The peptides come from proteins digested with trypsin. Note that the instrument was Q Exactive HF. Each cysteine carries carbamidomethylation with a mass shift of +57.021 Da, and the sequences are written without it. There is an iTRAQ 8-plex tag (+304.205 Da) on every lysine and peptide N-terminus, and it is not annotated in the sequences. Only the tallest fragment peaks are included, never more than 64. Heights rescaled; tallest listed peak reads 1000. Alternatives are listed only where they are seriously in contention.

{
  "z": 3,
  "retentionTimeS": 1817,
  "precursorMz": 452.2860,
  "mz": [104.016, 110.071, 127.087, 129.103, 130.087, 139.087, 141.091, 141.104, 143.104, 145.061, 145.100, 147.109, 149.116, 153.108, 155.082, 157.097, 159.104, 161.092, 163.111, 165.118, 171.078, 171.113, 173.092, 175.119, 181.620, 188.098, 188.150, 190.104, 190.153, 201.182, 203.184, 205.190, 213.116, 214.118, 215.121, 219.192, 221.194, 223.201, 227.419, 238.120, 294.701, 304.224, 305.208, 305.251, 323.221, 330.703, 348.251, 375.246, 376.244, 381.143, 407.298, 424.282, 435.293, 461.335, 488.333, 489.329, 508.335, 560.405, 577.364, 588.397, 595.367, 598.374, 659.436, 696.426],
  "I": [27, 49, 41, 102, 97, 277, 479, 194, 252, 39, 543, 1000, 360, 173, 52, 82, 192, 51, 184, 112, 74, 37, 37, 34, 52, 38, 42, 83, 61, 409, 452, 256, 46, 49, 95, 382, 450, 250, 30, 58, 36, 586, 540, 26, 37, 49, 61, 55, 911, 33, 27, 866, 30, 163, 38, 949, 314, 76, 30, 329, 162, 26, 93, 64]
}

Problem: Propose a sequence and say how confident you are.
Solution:
1. ALVATSGK, probability 99%

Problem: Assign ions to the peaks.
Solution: y2 (508.34) | y3 (595.37) | b1 (376.24) | b2 (489.33) | b3 (588.40) | b4 (659.44) | a1 (348.25) | a2 (461.34) | a3 (560.41) | tag ion (305.21)

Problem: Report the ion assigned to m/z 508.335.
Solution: That peak, m/z 508.335, is y2: the last 2 residues (GK), charge 1+.

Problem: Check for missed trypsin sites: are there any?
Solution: No site was missed.

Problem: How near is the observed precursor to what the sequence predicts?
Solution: Since the calculated m/z is 452.2887, the error works out to -5.9 ppm.